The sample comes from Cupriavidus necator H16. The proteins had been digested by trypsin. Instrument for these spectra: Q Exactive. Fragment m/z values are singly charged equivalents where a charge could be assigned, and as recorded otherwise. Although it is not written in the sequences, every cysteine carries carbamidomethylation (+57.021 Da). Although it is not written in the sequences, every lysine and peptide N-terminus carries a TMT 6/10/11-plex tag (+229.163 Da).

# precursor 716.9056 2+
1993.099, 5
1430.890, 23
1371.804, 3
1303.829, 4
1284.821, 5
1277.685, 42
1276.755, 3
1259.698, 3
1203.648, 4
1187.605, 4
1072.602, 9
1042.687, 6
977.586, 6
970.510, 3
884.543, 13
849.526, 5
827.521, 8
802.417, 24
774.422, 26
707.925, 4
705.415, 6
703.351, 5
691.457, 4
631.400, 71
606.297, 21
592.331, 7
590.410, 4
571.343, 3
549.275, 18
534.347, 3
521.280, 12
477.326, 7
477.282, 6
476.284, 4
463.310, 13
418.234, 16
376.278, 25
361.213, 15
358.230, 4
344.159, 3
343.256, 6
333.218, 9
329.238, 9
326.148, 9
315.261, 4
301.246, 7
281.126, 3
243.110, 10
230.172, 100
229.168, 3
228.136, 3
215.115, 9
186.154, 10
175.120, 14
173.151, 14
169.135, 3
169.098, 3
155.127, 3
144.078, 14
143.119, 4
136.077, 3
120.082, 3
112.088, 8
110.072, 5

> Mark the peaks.
376.278 is y1 +K, 463.310 is y2 +S, 534.347 is y3 +A, 631.400 is y4 +P, 827.521 is y6 +PV, 884.543 is y7 +G, 1072.602 is y9 +GM, 361.213 is b1 +M, 418.234 is b2 +G, 549.275 is b3 +M, 606.297 is b4 +G, 703.351 is b5 +P, 802.417 is b6 +V, 970.510 is b8 +PA, 333.218 is a1, 521.280 is a3, 774.422 is a6, 230.172 is cleaved tag

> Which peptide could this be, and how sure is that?
MGMGPVPASK [0.99]

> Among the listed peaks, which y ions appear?
y1, y2, y3, y4, y6, y7 and y9.

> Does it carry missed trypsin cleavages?
No missed cleavages.

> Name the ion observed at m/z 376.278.
m/z 376.278 corresponds to y1, i.e. the last residue (K), charge 1+.

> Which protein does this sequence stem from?
Acetyl-CoA acetyltransferase (phaA, P14611), residues 289 to 298.